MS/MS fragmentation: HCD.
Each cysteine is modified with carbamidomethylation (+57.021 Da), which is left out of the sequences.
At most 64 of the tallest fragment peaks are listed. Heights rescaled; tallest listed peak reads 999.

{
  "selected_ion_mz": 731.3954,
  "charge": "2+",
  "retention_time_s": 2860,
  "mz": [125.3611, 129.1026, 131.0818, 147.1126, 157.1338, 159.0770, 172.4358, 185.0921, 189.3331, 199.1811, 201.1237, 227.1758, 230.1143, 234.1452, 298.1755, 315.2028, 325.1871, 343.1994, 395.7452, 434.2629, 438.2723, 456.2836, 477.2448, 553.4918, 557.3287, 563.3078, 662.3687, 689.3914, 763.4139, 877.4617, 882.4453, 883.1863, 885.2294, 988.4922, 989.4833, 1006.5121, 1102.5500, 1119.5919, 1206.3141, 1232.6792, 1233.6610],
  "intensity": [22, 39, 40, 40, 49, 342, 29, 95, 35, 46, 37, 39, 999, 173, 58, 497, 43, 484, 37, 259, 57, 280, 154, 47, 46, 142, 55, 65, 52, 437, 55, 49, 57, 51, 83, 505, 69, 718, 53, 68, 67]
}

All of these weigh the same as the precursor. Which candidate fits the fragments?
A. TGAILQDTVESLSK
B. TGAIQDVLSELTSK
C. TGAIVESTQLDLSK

Option A. Matched b and y ions: 13 for A, 7 for B and 7 for C.

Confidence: confident, 99%
Ion assignments:
129.1026	y1-H2O
131.0818	a2
147.1126	y1
159.0770	b2
199.1811	internal-IL-CO
201.1237	internal-TV
227.1758	internal-IL
230.1143	b3
234.1452	y2
315.2028	a4
325.1871	b4-H2O
343.1994	b4
434.2629	y4
438.2723	b5-H2O
456.2836	b5
563.3078	y5
662.3687	y6
763.4139	y7
988.4922	y9-H2O
989.4833	y9-NH3
1006.5121	y9
1119.5919	y10
1232.6792	y11